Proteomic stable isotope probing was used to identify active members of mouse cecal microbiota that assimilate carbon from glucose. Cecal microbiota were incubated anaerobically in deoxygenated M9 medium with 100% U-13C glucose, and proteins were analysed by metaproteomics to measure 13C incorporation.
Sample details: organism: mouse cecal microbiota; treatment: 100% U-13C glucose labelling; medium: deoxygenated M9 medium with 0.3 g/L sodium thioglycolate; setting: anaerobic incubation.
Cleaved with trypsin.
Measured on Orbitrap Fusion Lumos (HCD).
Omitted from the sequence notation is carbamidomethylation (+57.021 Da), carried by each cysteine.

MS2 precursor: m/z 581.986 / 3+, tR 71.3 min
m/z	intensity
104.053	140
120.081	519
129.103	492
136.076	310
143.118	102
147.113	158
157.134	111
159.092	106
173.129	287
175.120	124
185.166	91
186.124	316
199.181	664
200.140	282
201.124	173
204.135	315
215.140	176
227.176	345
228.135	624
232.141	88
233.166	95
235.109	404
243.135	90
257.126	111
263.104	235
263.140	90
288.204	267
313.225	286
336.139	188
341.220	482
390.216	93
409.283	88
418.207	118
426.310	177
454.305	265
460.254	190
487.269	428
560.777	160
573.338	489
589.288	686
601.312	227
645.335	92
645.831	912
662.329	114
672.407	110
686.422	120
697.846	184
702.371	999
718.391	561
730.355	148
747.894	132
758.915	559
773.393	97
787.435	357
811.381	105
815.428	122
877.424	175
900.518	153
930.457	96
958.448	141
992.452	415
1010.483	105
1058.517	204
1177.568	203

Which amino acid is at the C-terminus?
Lysine (K)

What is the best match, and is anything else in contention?
* GGIILLGKDFENPWGK, probability 99%

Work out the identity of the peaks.
120.081 [immonium F], 129.103 [y1-H2O], 147.113 [y1], 159.092 [immonium W], 186.124 [y2-H2O], 199.181 [int(II-CO)], 200.140 [a3], 204.135 [y2], 227.176 [int(II)], 228.135 [b3], 235.109 [int(DF-CO)], 263.104 [int(DF)], 313.225 [a4], 341.220 [b4], 390.216 [y3], 426.310 [a5], 454.305 [b5], 487.269 [y4], 560.777 [y9++], 589.288 [y10++], 601.312 [y5], 645.831 [y11++], 702.371 [y12++], 730.355 [y6], 758.915 [y13++], 877.424 [y7], 992.452 [y8], 1177.568 [y10]

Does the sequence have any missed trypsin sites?
1, C-terminal to K8.

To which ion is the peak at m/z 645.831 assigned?
For m/z 645.831, the assignment is y11++: the last 11 residues (LGKDFENPWGK), charge 2+.